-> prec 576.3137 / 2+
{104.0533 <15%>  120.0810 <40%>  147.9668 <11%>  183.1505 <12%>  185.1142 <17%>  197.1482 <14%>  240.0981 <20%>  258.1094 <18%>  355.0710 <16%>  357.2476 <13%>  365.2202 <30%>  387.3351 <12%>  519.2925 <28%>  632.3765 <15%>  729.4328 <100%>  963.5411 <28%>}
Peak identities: y5+ 519.2925, y6+ 632.3765, y7+ 729.4328, y7++ 365.2202, y9+ 963.5411, b3-H2O+ 258.1094, immonium F 120.0810
Hits:
* STSFPLSGPPR(+6): probable
Mods: a heavy SILAC label on R11
Monoisotopic mass: 1150.6078 Da
Share of listed intensity explained: 66%
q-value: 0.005
Protein's organism: Homo sapiens
Residues the ladder does not order: S1-T2, S3-F4, S7-R11

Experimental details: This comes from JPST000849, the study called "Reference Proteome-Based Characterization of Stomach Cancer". Sample organism: Homo sapiens. Sample details: strain: MKN-74; material: cells; health: stomach cancer; fraction: fraction 7. The proteins had been digested by trypsin. Instrument = Q Exactive; fragmentation = HCD.